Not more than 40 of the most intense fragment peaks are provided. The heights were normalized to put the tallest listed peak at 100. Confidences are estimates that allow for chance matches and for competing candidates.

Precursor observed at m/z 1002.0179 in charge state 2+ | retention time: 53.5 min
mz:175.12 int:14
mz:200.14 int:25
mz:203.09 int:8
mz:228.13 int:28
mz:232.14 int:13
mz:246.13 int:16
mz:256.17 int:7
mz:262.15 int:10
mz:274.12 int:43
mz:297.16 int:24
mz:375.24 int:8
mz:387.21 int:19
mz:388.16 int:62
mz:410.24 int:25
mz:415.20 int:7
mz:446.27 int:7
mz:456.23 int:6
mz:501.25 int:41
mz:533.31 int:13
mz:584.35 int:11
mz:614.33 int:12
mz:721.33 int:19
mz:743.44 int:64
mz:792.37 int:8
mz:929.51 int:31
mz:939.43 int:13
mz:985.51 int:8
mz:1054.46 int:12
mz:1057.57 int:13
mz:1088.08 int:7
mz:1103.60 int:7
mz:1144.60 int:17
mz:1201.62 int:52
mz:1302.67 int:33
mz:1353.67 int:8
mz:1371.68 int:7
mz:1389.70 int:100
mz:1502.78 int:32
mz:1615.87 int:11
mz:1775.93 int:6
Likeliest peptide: NIC(+57.02)LISTGSQGEPLSALSR
How sure: near certain
Formula: C83H143N25O30S
Precursor mass error: +2.9 ppm
Backbone bonds with an ion: 15 of 18
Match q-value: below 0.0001
Protein: Ribonuclease J (rnj, Q0RDU7)
Organism: Frankia alni
Order not fixed by the main ion series: N1-I2, G11-E12, P13-L14
Annotation:
ion	m/z
y14	1389.70
y7	743.44
b3	388.16
y12	1201.62
int(IC(+57.02))	274.12
b4	501.25
y13	1302.67
y15	1502.78
y9	929.51
b2	228.13
a2	200.14
int(IC(+57.02)L)	387.21
y11	1144.60
int(IC(+57.02)-CO)	246.13
y1	175.12
y5	533.31
y10	1057.57
b5	614.33
y16	1615.87
y2	262.15
y3	375.24
y4	446.27
y14-H2O	1371.68

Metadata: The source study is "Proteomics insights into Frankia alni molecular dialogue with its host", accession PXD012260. The specimen is from Frankia alni ACN14a. The sample: strain: ACN14a. Cleavage enzyme: trypsin. Mass spectrometer used: Q Exactive.